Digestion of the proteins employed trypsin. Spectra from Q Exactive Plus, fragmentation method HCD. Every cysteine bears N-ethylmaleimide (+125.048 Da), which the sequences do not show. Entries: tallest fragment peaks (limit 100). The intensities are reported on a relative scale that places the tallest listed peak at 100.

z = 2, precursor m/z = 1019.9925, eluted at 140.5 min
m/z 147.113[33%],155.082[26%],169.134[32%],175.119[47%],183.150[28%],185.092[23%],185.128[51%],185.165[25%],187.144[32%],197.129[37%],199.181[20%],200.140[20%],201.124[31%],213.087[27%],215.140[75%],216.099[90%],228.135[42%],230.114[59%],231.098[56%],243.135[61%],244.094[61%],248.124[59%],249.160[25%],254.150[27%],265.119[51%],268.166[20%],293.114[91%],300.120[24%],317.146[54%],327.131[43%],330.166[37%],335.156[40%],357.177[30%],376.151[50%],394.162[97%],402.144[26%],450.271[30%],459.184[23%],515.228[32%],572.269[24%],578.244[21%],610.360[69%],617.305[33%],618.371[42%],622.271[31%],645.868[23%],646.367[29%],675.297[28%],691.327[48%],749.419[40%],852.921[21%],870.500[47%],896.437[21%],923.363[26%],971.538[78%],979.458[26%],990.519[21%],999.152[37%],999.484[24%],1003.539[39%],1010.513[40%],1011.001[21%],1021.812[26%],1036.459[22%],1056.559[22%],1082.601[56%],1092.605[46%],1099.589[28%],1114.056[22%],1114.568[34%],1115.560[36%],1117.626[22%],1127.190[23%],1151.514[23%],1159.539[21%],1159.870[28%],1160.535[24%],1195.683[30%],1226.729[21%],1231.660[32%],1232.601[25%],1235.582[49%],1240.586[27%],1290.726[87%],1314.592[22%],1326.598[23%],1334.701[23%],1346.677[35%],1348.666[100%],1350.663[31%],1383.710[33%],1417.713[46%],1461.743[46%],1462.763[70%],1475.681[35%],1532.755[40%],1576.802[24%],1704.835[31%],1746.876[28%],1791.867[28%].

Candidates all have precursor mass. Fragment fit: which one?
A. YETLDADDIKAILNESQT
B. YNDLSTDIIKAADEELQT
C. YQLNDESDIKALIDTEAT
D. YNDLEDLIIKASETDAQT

A (YETLDADDIKAILNESQT).

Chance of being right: 0.99
Labelled peaks: 230.114: y2-H2O, 231.098: y2-NH3, 248.124: y2, 265.119: a2, 293.114: b2, 317.146: y3-H2O, 330.166: int(TLD), 335.156: y3, 357.177: int(LNE), 376.151: b3-H2O, 394.162: b3, 459.184: int(NESQ), 578.244: y5, 622.271: b5, 675.297: b6-H2O, 691.327: y6, 852.921: b15++, 896.437: b16++, 923.363: b8, 1003.539: y9, 1231.660: y11, 1235.582: b11, 1346.677: y12, 1348.666: b12, 1417.713: y13, 1461.743: b13, 1532.755: y14, 1704.835: b15, 1746.876: y16, 1791.867: b16